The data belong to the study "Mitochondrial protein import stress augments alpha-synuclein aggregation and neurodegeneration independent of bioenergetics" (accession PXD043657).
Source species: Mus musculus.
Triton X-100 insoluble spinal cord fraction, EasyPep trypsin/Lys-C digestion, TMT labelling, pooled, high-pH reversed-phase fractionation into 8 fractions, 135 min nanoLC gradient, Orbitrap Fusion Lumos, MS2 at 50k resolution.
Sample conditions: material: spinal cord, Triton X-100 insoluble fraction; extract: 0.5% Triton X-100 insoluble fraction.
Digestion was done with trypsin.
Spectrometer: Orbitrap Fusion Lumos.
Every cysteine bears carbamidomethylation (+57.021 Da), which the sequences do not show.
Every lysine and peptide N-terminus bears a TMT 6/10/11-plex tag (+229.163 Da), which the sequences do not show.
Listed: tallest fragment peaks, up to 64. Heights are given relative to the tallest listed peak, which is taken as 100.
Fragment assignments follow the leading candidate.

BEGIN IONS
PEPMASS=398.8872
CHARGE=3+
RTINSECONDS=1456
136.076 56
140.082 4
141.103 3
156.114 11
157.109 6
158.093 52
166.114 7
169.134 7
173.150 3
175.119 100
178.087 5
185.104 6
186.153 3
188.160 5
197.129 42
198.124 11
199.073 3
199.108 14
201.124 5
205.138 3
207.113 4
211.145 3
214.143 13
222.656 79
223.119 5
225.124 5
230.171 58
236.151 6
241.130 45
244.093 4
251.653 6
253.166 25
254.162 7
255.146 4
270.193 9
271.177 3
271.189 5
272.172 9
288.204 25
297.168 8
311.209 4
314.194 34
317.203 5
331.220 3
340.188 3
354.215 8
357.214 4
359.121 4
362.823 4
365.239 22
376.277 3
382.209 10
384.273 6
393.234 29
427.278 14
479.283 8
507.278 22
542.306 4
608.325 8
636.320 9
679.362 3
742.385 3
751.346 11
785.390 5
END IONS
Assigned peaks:
m/z 175.119: y1
m/z 331.220: y2
m/z 166.114: y2++
m/z 222.656: y3++
m/z 393.234: b1
m/z 507.278: b2
m/z 636.320: b3
m/z 751.346: b4
m/z 157.109: y1-H2O
m/z 158.093: y1-NH3
m/z 314.194: y2-NH3
m/z 427.278: y3-NH3
m/z 214.143: y3-NH3++
m/z 542.306: y4-NH3
m/z 785.390: y6-NH3
m/z 365.239: a1
m/z 479.283: a2
m/z 608.325: a3
m/z 244.093: internal-NE
m/z 270.193: internal-IR
m/z 359.121: internal-NED
m/z 136.076: imm(Y)
m/z 230.171: tag ion
Best candidate: YNEDIRR [secure, 99%]
Modified residues: only the fixed ones
Calculated mass: 1193.6356 Da
Precursor mass error: +3.5 ppm
Intensity explained: 62%
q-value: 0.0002
Taxon: Mus musculus